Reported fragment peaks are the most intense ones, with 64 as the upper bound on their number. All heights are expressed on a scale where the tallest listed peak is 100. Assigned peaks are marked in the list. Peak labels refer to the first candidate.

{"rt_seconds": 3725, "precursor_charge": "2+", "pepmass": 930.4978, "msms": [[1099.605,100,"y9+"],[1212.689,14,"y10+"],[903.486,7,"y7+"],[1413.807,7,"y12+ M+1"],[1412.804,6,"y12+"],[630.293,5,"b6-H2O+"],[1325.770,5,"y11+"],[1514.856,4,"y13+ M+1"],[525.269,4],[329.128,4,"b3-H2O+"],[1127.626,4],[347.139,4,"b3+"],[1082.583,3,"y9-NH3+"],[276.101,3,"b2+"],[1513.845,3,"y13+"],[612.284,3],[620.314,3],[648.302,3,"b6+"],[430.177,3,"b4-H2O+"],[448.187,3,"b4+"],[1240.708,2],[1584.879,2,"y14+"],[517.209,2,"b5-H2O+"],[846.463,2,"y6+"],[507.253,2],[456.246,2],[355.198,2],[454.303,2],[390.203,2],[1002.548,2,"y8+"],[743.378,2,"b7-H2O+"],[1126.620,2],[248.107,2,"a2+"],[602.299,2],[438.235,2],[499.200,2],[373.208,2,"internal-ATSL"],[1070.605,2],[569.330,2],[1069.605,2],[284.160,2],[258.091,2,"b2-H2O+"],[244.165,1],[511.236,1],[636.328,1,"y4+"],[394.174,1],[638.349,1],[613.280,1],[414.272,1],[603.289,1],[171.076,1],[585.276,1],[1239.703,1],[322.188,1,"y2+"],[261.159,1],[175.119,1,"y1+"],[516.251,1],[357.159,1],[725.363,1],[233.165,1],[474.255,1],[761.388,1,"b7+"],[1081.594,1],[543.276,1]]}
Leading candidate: C[Propionamide]TATSLIPVGPIQWFR - 0.75
Measured neutral mass: 1858.981 Da

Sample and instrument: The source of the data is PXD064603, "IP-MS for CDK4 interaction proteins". Sample from Homo sapiens. Conditions of this sample: strain: HEK-293T; material: cells; genotype: Flag empty vector; treatment: anti-Flag immunoprecipitation; time: 48 h after transfection; extract: Flag M2-agarose pull-down, SDS-PAGE. Peptides were generated by digestion with trypsin. The spectra come from Orbitrap Fusion Lumos, and fragmentation was by HCD.